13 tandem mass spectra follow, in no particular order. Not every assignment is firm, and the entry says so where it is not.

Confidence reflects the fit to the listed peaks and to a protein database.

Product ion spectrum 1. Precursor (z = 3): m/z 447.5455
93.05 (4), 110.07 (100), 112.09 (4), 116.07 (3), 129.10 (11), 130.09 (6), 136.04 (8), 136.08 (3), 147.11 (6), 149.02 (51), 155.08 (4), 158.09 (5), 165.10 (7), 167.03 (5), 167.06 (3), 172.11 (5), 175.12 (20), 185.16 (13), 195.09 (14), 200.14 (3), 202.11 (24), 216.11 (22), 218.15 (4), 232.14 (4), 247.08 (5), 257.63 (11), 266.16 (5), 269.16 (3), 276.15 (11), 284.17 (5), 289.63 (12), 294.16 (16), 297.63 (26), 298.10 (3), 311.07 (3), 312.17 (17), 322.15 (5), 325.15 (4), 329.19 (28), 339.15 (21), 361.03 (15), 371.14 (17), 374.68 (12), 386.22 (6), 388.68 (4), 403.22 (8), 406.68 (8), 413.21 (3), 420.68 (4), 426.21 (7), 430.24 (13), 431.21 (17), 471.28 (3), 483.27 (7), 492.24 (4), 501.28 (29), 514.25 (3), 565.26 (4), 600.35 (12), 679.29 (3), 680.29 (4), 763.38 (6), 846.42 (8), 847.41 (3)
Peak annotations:
y1 +R 175.12
y2 +G 232.14
y3 +P 329.19
y3²⁺ 165.10
y4 +T 430.24
y5 +A 501.28
y6 +V 600.35
b2 +HG 195.09
b3 +V 294.16
b4 +H 431.21
b4²⁺ 216.11
b5²⁺ +M(+31.99) 297.63
b6²⁺ +M(+15.99) 371.14
b7²⁺ +V 420.68
y1-NH3 158.09
y3-NH3 312.17
y5-H2O 483.27
y8-CH4SO 846.42
y10-NH3²⁺ 565.26
b3-H2O 276.15
b4-H2O 413.21
a3 266.16
a4 403.22
precursor-CH4SO³⁺ 426.21
internal PG 155.08
internal M(+31.99)M(+15.99) 311.07
imm H 110.07
imm R-NH3 112.09
Top candidate: HGVHM(+31.99)M(+15.99)VATPGR
How sure: probable, 90%
Not ruled out: -
Modified residues: dioxidation on M5 and oxidation on M6; Elemental formula: C54H89N19O17S2; Calculated mass: 1339.6125 Da; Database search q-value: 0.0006; Observed mass: 1339.615 Da

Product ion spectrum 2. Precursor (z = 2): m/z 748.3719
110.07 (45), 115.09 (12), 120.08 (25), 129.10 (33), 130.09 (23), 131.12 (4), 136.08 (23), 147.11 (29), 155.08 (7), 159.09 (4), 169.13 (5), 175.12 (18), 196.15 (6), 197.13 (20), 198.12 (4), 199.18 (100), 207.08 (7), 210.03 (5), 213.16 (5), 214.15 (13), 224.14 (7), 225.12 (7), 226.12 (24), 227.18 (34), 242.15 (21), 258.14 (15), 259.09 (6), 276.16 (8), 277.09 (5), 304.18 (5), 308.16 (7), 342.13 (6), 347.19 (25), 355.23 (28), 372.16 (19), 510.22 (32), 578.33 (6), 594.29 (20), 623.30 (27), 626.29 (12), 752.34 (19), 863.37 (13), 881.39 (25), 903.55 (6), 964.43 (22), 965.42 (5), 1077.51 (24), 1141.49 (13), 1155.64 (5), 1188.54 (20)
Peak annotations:
y1 +K 147.11
y2 +E 276.16
y3 +A 347.19
y4 +M(+31.99) 510.22
y5 +I 623.30
y6 +E 752.34
y7 +E 881.39
b2 +LI 227.18
b3 +Q 355.23
y1-H2O 129.10
y1-NH3 130.09
y2-H2O 258.14
y7-H2O 863.37
y8-CH4SO 964.43
y9-CH4SO 1077.51
y10-H2O²⁺ 626.29
a2 199.18
internal IQ-CO 214.15
internal IQ 242.15
internal EE 259.09
Top candidate: LIQLM(+15.99)EEIM(+31.99)AEK
How sure: probable, 90%
Not ruled out: -
Modified residues: oxidation on M5 and dioxidation on M9; Elemental formula: C63H110N14O23S2; Calculated mass: 1494.7310 Da; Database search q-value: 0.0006; Observed mass: 1494.729 Da

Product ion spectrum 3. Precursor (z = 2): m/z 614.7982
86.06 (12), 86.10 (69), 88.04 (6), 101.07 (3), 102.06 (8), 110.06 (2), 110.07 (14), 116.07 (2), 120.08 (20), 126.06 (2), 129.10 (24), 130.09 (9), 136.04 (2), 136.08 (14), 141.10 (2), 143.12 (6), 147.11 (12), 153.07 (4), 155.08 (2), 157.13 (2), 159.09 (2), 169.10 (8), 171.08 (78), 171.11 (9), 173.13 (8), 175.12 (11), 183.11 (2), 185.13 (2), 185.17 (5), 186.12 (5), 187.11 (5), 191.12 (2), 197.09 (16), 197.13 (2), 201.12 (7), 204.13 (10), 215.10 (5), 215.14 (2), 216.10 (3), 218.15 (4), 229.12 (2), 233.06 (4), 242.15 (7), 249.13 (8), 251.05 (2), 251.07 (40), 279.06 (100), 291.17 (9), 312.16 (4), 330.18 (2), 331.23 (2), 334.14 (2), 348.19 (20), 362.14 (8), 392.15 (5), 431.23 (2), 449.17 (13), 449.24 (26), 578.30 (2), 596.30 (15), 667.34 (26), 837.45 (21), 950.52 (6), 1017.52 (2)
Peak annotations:
y1 +K 147.11
y2 +G 204.13
y3 +S 291.17
y4 +G 348.19
y5 +T 449.24
y6 +F 596.30
y7 +A 667.34
y9 +GI 837.45
b2 +DM(+31.99) 279.06
b3 +I 392.15
b4 +G 449.17
y1-H2O 129.10
y1-NH3 130.09
y2-H2O 186.12
y2-NH3 187.11
y4-H2O 330.18
y5-H2O 431.23
y6-H2O 578.30
a1 88.04
a2 251.07
internal IG-CO 143.12
internal IA-CO 157.13
internal IG 171.11
internal IA 185.13
internal GIA 242.15
internal FT 249.13
internal M(+31.99)IG 334.14
imm L/I 86.10
imm F 120.08
Top candidate: DM(+31.99)IGIAFTGSGK
How sure: probable, 85%
Not ruled out: -
Modified residues: dioxidation on M2; Elemental formula: C52H85N13O19S; Calculated mass: 1227.5805 Da; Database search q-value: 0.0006; Observed mass: 1227.582 Da

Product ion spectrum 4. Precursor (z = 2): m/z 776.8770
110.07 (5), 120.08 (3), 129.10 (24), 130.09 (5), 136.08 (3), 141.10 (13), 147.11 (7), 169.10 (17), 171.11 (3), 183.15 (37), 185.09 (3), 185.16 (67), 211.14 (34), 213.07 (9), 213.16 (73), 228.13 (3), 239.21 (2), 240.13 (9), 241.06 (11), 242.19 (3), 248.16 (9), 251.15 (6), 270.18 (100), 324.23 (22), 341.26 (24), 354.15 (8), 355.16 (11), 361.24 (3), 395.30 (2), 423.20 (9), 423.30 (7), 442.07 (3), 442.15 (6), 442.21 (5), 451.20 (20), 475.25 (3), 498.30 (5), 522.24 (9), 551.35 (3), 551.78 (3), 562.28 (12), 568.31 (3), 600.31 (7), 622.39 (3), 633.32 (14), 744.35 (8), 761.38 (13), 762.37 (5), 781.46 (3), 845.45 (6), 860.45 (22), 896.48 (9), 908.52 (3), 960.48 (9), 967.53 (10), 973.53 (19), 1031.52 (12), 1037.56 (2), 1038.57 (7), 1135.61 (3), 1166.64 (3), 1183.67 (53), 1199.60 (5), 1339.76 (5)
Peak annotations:
y1 +K 147.11
y2 +T 248.16
y3 +L 361.24
y4 +H 498.30
y7 +SLM(+15.99) 845.45
y8 +D 960.48
y9 +A 1031.52
y10²⁺ +A 551.78
y11 +P 1199.60
y11²⁺ 600.31
b2 +C(+39.99)P 241.06
b3 +L 354.15
b4 +P 451.20
b5 +A 522.24
y1-H2O 129.10
y1-NH3 130.09
y7-CH4SO 781.46
y8-CH4SO 896.48
y9-CH4SO 967.53
y11-CH4SO 1135.61
y11-CH4SO²⁺ 568.31
a2 213.07
a4 423.20
imm H 110.07
Top candidate: C(+39.99)PLPAADSLM(+15.99)HLTK
How sure: likely, 75%
Not ruled out: -
Observed mass: 1551.739 Da

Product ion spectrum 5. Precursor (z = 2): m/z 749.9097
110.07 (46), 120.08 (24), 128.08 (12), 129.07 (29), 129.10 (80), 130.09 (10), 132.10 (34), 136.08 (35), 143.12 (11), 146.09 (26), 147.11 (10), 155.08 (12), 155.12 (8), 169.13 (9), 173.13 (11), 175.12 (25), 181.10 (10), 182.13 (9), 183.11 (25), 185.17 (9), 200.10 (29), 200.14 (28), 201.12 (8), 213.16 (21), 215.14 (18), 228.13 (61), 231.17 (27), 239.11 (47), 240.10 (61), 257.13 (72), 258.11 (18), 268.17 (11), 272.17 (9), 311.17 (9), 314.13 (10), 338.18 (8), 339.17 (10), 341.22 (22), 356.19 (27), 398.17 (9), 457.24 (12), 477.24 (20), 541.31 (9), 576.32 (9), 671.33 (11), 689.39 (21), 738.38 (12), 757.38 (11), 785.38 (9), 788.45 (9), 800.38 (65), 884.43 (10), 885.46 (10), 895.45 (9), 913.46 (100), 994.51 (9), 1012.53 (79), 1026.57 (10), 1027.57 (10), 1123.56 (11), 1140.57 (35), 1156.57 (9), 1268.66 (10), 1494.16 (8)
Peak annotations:
y1 +L 132.10
y2 +V 231.17
b6 671.33
b7 +E 800.38
b8 +L 913.46
b8²⁺ 457.24
b9 +V 1012.53
b11 +QQ 1268.66
y2-H2O 213.16
y3-H2O 341.22
b8-H2O 895.45
b9-H2O 994.51
b10-NH3 1123.56
internal PSE 314.13
internal VQQ 356.19
Top candidate: KPSETQELVQQVL
How sure: confident, 99%
Not ruled out: -
Modified residues: none; Elemental formula: C65H111N17O23; Calculated mass: 1497.8039 Da; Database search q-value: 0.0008; Observed mass: 1497.805 Da

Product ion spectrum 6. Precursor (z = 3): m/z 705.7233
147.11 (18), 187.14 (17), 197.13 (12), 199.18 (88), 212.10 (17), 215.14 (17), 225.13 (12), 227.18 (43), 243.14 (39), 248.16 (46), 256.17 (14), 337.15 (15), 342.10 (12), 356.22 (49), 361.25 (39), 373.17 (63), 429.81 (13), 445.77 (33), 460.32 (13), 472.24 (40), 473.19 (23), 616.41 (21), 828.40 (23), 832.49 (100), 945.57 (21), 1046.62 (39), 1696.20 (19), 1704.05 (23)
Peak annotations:
y1 +K 147.11
y2 +T 248.16
y3 +L 361.25
y4 +V 460.32
y5 +K(+27.99) 616.41
y7 +SE 832.49
y8 +I 945.57
y9 +T 1046.62
b2 +IL 227.18
b3 +E 356.22
b7 828.40
a2 199.18
internal TI-CO 187.14
internal TI-H2O 197.13
internal TI 215.14
internal LE-H2O 225.13
internal LE 243.14
internal K(+27.99)V 256.17
internal SEK(+27.99) 373.17
internal SEK(+27.99)V 472.24
internal LEDD 473.19
Top candidate: ILELEDDIQTISEK(+27.99)VLTK
How sure: probable, 90%
Not ruled out: -
Modified residues: formylation on K14; Elemental formula: C93H159N21O34; Calculated mass: 2114.1358 Da; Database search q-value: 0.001; Observed mass: 2114.148 Da

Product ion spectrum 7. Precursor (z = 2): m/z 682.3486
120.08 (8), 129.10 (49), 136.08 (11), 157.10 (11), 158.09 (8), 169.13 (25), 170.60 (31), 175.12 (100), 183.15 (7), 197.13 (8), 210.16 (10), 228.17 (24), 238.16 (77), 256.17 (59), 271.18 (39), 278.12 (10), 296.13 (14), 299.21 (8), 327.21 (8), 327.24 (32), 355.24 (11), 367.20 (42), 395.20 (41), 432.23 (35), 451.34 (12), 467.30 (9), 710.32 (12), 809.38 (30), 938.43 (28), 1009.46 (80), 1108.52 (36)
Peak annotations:
y1 +R 175.12
y3 +QE 432.23
y5 +YD 710.32
y6 +V 809.38
y7 +E 938.43
y8 +A 1009.46
y9 +V 1108.52
b1 +(+27.99)-K 157.10
b2 +V 256.17
b3 +V 355.24
y1-NH3 158.09
b2-H2O 238.16
a1 129.10
a2 228.17
a3 327.24
imm Y 136.08
Top candidate: (+27.99)-KVVAEVYDQER
How sure: possible, 60%
Not ruled out: -
Observed mass: 1362.683 Da

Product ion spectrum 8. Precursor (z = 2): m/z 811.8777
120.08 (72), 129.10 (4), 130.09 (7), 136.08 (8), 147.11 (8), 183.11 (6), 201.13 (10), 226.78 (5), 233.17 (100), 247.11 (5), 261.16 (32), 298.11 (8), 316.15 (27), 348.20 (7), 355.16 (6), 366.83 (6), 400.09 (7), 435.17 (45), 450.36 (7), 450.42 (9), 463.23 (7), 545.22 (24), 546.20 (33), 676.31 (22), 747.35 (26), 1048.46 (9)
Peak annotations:
y1 +K 147.11
y2 +C(+47.98) 298.11
y3 +H 435.17
y5 +LQ 676.31
y6 +A 747.35
b2 +FI 261.16
b3 +S 348.20
b4 +D 463.23
y1-H2O 129.10
y1-NH3 130.09
y4-H2O 545.22
y4-NH3 546.20
a2 233.17
internal IS-H2O 183.11
internal IS 201.13
internal ISD 316.15
imm F 120.08
Top candidate: FISDIANDALQHC(+47.98)K
How sure: probable, 90%
Not ruled out: -
Modified residues: trioxidation on C13; Elemental formula: C68H107N19O25S; Calculated mass: 1621.7406 Da; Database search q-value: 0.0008; Observed mass: 1621.741 Da

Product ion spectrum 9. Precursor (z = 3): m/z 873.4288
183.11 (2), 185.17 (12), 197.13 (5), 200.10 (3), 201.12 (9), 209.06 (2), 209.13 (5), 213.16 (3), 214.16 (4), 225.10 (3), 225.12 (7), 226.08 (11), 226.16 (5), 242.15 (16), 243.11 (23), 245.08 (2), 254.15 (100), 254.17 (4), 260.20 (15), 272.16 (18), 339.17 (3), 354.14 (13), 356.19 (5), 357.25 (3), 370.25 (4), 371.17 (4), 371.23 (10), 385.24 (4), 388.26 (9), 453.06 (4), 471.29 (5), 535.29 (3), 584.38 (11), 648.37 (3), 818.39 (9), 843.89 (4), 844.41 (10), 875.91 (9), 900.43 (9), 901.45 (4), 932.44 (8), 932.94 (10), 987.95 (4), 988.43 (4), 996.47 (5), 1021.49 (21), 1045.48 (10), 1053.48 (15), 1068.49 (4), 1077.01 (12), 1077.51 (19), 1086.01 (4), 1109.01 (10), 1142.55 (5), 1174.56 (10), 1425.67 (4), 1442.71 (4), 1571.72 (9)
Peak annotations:
y2 +LK 260.20
y3 +Q 388.26
y4 +M(+15.99) 535.29
y5 +L 648.37
y13²⁺ 818.39
y14²⁺ +D 875.91
y15²⁺ +L 932.44
y16²⁺ +Q 996.47
y17²⁺ +N 1053.48
b3 +ATV 272.16
b4 +L 385.24
y3-H2O 370.25
y3-NH3 371.23
y4-CH4SO 471.29
y5-CH4SO 584.38
y16-NH3²⁺ 987.95
y17-CH4SO²⁺ 1021.49
y18-NH3²⁺ 1109.01
b3-H2O 254.15
a4 357.25
internal TV-H2O 183.11
internal VL-CO 185.17
internal TV 201.12
internal VL 213.16
internal LQ-CO 214.16
internal LQ 242.15
internal QN 243.11
internal DE 245.08
internal LQN 356.19
internal QNQ 371.17
y15²⁺ iso1 932.94
Top candidate: ATVLQNQLDESQQERN(+0.98)DLM(+15.99)QLK
How sure: possible, 55%
Not ruled out: ATVLQNQLDESQQ(+0.98)ERNDLM(+15.99)QLK [unlikely, 20%]; ATVLQNQLDESQ(+0.98)QERNDLM(+15.99)QLK [unlikely, 20%]
Observed mass: 2617.265 Da

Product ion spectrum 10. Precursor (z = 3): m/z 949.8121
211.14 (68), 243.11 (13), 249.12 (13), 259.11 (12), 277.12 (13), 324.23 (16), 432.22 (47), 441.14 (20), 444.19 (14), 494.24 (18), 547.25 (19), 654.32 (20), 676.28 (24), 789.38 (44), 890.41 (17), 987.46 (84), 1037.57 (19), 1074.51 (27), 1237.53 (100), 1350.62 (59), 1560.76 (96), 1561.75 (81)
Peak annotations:
y3 +QER 432.22
y4 +D 547.25
y5 +E 676.28
y6 +L 789.38
y7 +T 890.41
y8 +P 987.46
y8²⁺ 494.24
y9 +S 1074.51
y10 +M(+31.99) 1237.53
y11 +L 1350.62
y13 +PL 1560.76
b2 +EF 277.12
b2-H2O 259.11
b5-H2O 444.19
b7-H2O 654.32
a2 249.12
internal PL 211.14
internal NQ 243.11
internal ILP 324.23
Top candidate: EFGAGPLFNQILPLLM(+31.99)SPTLEDQER
How sure: possible, 40%
Not ruled out: -
Observed mass: 2846.414 Da

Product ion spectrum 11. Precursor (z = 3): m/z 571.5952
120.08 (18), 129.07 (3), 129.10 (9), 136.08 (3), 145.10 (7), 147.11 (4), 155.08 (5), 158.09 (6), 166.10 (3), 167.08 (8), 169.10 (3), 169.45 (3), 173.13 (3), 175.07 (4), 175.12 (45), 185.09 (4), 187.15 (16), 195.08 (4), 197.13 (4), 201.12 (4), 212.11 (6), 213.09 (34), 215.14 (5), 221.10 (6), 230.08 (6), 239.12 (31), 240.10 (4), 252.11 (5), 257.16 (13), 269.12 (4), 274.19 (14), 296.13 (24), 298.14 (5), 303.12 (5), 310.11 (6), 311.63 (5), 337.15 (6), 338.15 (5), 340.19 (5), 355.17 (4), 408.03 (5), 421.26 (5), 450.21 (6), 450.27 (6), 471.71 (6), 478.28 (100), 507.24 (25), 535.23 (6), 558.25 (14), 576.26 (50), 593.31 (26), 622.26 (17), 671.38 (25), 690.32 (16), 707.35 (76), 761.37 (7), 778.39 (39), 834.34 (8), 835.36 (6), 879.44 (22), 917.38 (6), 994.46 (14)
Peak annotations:
y1 +R 175.12
y2 +V 274.19
y3 +F 421.26
y4 +G 478.28
y5 +D 593.31
y6 +N 707.35
y7 +A 778.39
y8 +T 879.44
y9 +D 994.46
b2 +HT 239.12
b5 +GPN 507.24
b6 +S(+27.99) 622.26
b6²⁺ 311.63
b8 +PD 834.34
y1-NH3 158.09
y2-NH3 257.16
y6-NH3 690.32
y7-NH3 761.37
b2-H2O 221.10
b6-NH3²⁺ 303.12
b9-H2O 917.38
internal GP 155.08
internal S(+27.99)P-CO 185.09
internal S(+27.99)P-H2O 195.08
internal PN 212.11
internal S(+27.99)P 213.09
internal NS(+27.99) 230.08
internal GPN 269.12
imm F 120.08
Top candidate: HTGPNS(+27.99)PDTANDGFVR
How sure: probable, 85%
Not ruled out: -
Modified residues: formylation on S6; Elemental formula: C71H105N23O27; Calculated mass: 1711.7550 Da; Observed mass: 1711.764 Da

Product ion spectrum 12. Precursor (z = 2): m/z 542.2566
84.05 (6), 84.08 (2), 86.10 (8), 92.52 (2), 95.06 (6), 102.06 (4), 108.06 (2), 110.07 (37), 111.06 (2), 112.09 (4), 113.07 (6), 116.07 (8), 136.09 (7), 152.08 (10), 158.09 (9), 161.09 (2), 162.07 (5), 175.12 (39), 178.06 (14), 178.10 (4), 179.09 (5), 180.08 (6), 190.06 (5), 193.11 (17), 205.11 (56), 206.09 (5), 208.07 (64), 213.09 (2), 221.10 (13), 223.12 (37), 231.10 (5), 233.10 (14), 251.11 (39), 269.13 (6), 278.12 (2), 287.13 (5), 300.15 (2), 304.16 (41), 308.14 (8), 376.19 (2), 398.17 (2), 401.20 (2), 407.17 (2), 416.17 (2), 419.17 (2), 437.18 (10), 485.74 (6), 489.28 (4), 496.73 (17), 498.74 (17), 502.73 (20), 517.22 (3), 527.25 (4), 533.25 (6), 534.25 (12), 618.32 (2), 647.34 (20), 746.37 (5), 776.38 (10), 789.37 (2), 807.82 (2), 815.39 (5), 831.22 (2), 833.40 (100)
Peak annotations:
y1 +R 175.12
y2 +E 304.16
y4 +TE 534.25
y5 +I 647.34
y6 +E 776.38
y7 +G 833.40
y8²⁺ +H 485.74
b2 +(+26.02)-SH 251.11
b3 +G 308.14
b4 +E 437.18
y1-NH3 158.09
y2-NH3 287.13
y3-NH3 416.17
y4-NH3 517.22
y7-H2O 815.39
b2-H2O 233.10
b4-H2O 419.17
a2 223.12
precursor-H2O²⁺ 533.25
internal TE-H2O 213.09
internal TE 231.10
internal GEI 300.15
internal GEIT 401.20
imm E-H2O 84.05
imm L/I 86.10
imm E 102.06
imm H 110.07
imm R-NH3 112.09
Top candidate: (+26.02)-SHGEITEER
How sure: probable, 85%
Not ruled out: -
Modified residues: an acetaldehyde adduct on the N-terminus; Calculated mass: 1082.4993 Da; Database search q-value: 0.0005; Observed mass: 1082.499 Da

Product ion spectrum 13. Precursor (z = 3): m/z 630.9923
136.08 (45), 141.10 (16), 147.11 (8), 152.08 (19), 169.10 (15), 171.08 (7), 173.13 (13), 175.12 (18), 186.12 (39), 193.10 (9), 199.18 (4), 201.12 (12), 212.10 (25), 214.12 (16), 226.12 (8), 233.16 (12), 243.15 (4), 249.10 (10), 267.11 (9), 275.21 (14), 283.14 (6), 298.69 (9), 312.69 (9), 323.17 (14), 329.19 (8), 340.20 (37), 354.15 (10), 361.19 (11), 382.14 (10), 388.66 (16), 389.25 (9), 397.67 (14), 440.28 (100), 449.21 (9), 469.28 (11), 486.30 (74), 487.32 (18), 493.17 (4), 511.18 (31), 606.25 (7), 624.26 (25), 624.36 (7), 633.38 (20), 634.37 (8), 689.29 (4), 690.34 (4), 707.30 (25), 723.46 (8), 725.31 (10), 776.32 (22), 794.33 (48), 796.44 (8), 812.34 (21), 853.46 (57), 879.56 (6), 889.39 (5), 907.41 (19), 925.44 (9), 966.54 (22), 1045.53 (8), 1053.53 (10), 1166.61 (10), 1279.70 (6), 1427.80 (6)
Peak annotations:
y1 +K 147.11
y2 +K 275.21
y3 +N 389.25
y4 +P 486.30
y5 +F 633.38
y6 +Y 796.44
y7 +G 853.46
y8 +L 966.54
b2 +(+42.01)-HS 267.11
b3 +D 382.14
b4 +E 511.18
b5 +L 624.26
b6 +T 725.31
b7 +S 812.34
b8 +L 925.44
y4-NH3 469.28
b2-H2O 249.10
b4-H2O 493.17
b5-H2O 606.25
b6-H2O 707.30
b6-H2O²⁺ 354.15
b7-H2O 794.33
b7-H2O²⁺ 397.67
b8-H2O 907.41
a1 152.08
internal SL-CO 173.13
internal SL 201.12
internal PN 212.10
internal NK 243.15
internal PNK 340.20
imm Y 136.08
Top candidate: (+42.01)-HSDELTSLLGYFPNKK
How sure: likely, 80%
Not ruled out: -
Observed mass: 1889.955 Da

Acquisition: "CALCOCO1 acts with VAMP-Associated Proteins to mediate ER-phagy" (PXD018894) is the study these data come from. Biological source: Homo sapiens. Sample details: strain: Flp-In T-REx HEK293; material: cell lysate; genotype: stable expression of EGFP-CALCOCO1; treatment: bait: EGFP-CALCOCO1; extract: GFP immunoprecipitate. Proteolytic enzyme: trypsin. Run on Q Exactive, fragmented with HCD.